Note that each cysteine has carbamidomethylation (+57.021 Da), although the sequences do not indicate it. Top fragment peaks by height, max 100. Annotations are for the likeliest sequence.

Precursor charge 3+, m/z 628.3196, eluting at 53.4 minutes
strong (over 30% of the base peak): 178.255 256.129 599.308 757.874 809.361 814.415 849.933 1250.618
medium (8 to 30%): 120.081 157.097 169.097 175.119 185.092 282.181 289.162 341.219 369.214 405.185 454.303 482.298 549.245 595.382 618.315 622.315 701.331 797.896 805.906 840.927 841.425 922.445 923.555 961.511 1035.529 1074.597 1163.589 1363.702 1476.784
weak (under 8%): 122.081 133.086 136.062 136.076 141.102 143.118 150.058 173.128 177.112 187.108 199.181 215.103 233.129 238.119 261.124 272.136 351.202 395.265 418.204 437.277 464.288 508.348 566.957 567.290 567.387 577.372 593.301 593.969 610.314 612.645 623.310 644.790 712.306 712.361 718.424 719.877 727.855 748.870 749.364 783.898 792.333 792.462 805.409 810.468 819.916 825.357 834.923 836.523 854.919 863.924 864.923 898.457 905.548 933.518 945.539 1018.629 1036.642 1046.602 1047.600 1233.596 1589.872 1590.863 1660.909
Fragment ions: none
Suggested sequence: no peptide assigned
Observed mass: 1881.937 Da

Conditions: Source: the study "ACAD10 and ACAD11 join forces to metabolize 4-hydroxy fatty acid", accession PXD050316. The sample comes from Homo sapiens. HA/SBP-tagged ACAD10 affinity-purified from HepG2 lysate with anti-HA or streptavidin beads; S-Trap digestion with trypsin/LysC; nano-LC reversed-phase C18 gradient; Orbitrap Fusion Lumos DDA with HCD, Orbitrap MS1/MS2; Proteome Discoverer Sequest search. Experimental condition: material: cell lysate affinity pull-down; extract: anti-HA pull-down. Peptides were produced with trypsin as the protease. MS2 spectra: HCD, acquired on Orbitrap Fusion Lumos.